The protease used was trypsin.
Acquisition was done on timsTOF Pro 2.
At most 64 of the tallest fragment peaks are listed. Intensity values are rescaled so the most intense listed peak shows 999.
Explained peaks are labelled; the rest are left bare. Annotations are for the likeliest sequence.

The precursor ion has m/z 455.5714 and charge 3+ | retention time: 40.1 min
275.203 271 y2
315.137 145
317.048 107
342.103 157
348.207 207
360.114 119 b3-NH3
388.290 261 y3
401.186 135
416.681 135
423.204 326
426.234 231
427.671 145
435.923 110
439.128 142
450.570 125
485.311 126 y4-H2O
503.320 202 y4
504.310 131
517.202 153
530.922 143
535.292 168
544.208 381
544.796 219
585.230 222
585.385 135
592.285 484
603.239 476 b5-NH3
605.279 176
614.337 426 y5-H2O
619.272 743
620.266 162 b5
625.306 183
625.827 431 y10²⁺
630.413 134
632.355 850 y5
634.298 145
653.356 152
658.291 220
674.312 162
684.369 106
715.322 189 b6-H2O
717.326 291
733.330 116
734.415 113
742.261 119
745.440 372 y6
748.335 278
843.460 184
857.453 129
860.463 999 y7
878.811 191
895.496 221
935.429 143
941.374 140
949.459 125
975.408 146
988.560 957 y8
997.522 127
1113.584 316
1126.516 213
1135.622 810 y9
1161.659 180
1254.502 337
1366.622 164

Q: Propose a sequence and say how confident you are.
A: NDFKDIEDIKK
ID confidence: 0.99

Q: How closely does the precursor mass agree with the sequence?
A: Computed m/z 455.5734, giving -4.4 ppm error.

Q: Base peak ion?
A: The ion y7 accounts for m/z 860.463: the last 7 residues (DIEDIKK), charge 1+.

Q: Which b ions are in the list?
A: b5.

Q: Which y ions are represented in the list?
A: y2, y3, y4, y5, y6, y7, y8, y9 and y10.